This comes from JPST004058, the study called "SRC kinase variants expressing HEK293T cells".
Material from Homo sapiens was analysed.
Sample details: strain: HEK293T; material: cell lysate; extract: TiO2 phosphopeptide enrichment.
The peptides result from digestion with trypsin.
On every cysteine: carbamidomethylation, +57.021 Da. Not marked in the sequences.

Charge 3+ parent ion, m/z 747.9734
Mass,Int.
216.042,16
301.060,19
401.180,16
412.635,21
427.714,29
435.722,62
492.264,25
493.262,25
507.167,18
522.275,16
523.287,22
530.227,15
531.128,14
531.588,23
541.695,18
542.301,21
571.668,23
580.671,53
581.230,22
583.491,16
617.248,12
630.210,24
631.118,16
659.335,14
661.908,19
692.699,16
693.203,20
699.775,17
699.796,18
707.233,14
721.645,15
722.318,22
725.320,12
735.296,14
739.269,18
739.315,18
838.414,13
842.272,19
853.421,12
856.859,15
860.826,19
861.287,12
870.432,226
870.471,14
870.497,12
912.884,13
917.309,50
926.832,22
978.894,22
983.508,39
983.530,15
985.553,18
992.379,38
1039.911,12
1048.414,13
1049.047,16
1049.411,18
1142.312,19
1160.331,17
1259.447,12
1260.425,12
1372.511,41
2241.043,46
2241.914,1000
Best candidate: REDESY[+79.9663]GY[+79.9663]VLPNHMMLK
Match confidence: firm
Modified residues: phosphorylation on Y6 and phosphorylation on Y8; Chemical formula: C91H142N24O34P2S2; Calculated monoisotopic mass: 2240.9037 Da; Error: -2.4 ppm; Organism: Homo sapiens; Precursor neutral mass: 2240.898 Da
Annotated peaks:
| m/z | ion |
|---|---|
| 216.042 | immonium Y(ph) |
| 401.180 | b3+ |
| 435.722 | y7++ |
| 492.264 | y8++ |
| 522.275 | y4+ |
| 530.227 | b4+ |
| 571.668 | b8-H2O++ |
| 580.671 | b8++ |
| 617.248 | b5+ |
| 630.210 | b9++ |
| 659.335 | y5+ |
| 842.272 | b6-H2O+ |
| 853.421 | y7-NH3+ |
| 856.859 | y13++ |
| 860.826 | b13++ |
| 870.432 | y7+ |
| 917.309 | b7+ |
| 978.894 | y15++ |
| 983.508 | y8+ |
| 1039.911 | b16-NH3++ |
| 1048.414 | b16++ |
| 1142.312 | b8-H2O+ |
| 1160.331 | b8+ |
| 1372.511 | b10+ |
| 2241.914 | p+ |